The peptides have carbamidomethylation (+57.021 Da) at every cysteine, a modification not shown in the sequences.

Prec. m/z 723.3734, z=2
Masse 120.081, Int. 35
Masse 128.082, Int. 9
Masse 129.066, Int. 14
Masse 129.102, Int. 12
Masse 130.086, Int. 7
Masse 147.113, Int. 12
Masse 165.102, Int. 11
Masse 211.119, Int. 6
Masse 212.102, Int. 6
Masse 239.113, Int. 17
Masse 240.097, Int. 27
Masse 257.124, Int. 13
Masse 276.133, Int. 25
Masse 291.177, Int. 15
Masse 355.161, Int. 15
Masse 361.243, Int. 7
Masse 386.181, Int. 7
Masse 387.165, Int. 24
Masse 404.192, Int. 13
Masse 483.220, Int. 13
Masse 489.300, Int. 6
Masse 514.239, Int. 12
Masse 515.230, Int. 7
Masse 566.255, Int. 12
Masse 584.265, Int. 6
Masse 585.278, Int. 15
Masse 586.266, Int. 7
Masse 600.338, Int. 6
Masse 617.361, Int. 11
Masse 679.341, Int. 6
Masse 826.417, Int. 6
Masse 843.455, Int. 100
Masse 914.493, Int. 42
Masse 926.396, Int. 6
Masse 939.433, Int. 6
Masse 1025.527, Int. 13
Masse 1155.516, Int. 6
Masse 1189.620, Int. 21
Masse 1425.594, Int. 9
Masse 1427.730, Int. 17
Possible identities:
- QQFQAPEQQTLK: 99%
Calculated mass: 1444.7310 Da | Explained intensity: 78% | Bonds covered: 8 of 11 | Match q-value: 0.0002 | Neutral mass: 1444.732 Da | Stretches of unproven order: P6-E7, T10-L11
Peak labels:
- 120.081: Imm-F
- 129.102: y1-H2O
- 130.086: y1-NH3
- 147.113: y1
- 239.113: b2-H2O
- 240.097: b2-NH3
- 257.124: b2
- 276.133: int QF
- 355.161: int PEQ
- 361.243: y3
- 386.181: b3-H2O
- 387.165: b3-NH3
- 404.192: b3
- 483.220: int PEQQ
- 489.300: y4
- 514.239: b4-H2O
- 584.265: int PEQQT
- 585.278: b5-H2O
- 586.266: b5-NH3
- 600.338: y5-NH3
- 617.361: y5
- 843.455: y7
- 914.493: y8
- 939.433: b8-H2O
- 1025.527: y9-NH3
- 1189.620: y10

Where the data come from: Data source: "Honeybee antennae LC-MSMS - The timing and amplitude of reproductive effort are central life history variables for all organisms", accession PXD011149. This one is from Apis mellifera. Nurse bee antennae homogenized in liquid nitrogen, urea/thiourea/CHAPS lysis, trypsin digestion, high pH reversed-phase fractionation into 7 fractions; nano-LC-MS/MS on Q Exactive HF with EASY-nLC 1200; label-free quantification in PEAKS. Protein cleavage by trypsin.